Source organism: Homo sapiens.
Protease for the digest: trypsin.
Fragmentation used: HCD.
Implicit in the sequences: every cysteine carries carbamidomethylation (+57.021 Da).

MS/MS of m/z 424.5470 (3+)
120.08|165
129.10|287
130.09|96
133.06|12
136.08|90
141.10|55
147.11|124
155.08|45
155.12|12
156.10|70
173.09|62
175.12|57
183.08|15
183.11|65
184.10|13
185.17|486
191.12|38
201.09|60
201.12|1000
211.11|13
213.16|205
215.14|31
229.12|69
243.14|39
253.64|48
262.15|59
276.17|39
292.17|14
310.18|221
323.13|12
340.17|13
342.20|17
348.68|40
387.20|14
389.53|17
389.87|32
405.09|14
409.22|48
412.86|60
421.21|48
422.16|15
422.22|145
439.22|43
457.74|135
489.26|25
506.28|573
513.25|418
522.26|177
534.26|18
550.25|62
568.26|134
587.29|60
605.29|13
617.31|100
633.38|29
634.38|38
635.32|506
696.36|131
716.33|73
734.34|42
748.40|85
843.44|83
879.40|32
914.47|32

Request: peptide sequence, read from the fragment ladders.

Precursor neutral mass is 1270.619 Da (m/z 424.5470, charge state 3+).

y series, C-terminal end first, starting from the mass of water plus a proton (19.018):
y1 147.11: +128.09 = K
y2 310.18: +163.07 = Y
y3 439.22: +129.04 = E
y4 568.26: +129.04 = E
y5 696.36: +128.10 = K
y6 843.44: +147.08 = F
y7 914.47: +71.03 = A
Last y ion to MH+: 357.16 = an unread stretch

That gives {357.16}AFKEEYK; these steps do not settle the rest.

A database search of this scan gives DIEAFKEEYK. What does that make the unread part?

357.16 Da is DIE, whose residues add up to 357.154.
Calculated mass 1270.608 Da; observed 1270.619 Da.

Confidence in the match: almost certain
Fragment ions: y1 at 147.11, y2 at 310.18, y3 at 439.22, y4 at 568.26, y5 at 696.36, y5++ at 348.68, y6 at 843.44, y6++ at 422.22, y7 at 914.47, y7++ at 457.74, y8++ at 522.26, b2 at 229.12, y1-H2O at 129.10, y1-NH3 at 130.09, y2-H2O at 292.17, y3-H2O at 421.21, y4-H2O at 550.25, y5-NH3++ at 340.17, y8-H2O++ at 513.25, b2-H2O at 211.11, a2 at 201.12, EA-CO internal at 173.09, EA-H2O internal at 183.08, EA internal at 201.09, IE-CO internal at 215.14, IE internal at 243.14, FK internal at 276.17, EEY internal at 422.16, FKEE internal at 534.26, imm(F) at 120.08, imm(Y) at 136.08